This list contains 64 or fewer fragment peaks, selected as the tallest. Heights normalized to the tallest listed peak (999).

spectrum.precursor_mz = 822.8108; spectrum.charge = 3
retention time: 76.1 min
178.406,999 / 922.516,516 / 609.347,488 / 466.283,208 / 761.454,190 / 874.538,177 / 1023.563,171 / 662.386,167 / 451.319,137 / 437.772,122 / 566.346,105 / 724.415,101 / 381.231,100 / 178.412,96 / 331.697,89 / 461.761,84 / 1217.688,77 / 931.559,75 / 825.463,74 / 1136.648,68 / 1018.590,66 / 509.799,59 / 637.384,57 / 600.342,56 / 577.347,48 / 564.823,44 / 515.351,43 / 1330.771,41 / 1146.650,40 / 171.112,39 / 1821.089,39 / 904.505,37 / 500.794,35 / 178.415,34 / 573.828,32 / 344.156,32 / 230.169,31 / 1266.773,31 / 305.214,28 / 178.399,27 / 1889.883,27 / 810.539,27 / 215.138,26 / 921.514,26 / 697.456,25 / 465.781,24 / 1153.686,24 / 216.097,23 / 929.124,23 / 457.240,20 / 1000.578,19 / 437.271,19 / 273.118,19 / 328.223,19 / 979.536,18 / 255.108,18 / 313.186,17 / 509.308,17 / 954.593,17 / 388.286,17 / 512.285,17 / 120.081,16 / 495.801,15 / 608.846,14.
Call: [TMTpro]-PLM[Oxidation]VLGSQALLTPTSADK[TMTpro], very strong
Modified residues: a TMTpro tag on the N-terminus, oxidation on M3 and a TMTpro tag on K18 | Mass error: +1.8 ppm | Backbone bonds with an ion: 16 of 17 | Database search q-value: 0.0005 | From protein: 2-hydroxyacyl-CoA lyase 2 (ILVBL, A1L0T0) | Species: Homo sapiens | Neutral mass: 2465.411 Da | Stretches of unproven order: P1-L2
Peak identities: 451.319 (y(1)); 566.346 (y(2)); 637.384 (y(3)); 724.415 (y(4)); 825.463 (y(5)); 922.516 (y(6)); 461.761 (y(6)^2); 1023.563 (y(7)); 512.285 (y(7)^2); 1136.648 (y(8)); 515.351 (b(2)); 662.386 (b(3)); 761.454 (b(4)); 874.538 (b(5)); 931.559 (b(6)); 1018.590 (b(7)); 1146.650 (b(8)); 1217.688 (b(9)); 1330.771 (b(10)); 904.505 (y(6)-18); 697.456 (b(4)-64); 810.539 (b(5)-64); 954.593 (b(7)-64); 1000.578 (b(7)-18); 1153.686 (b(9)-64); 1266.773 (b(10)-64); 171.112 (int LG); 215.138 (int LT); 216.097 (int SQ); 255.108 (int GSQ-18); 273.118 (int GSQ); 313.186 (int QAL); 328.223 (int LLT); 344.156 (int GSQA); 305.214 (whole tag)

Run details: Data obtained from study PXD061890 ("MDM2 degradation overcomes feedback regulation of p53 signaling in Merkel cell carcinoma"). This one is from Homo sapiens. Cleaved with trypsin. These are HCD spectra acquired on Orbitrap Fusion Lumos.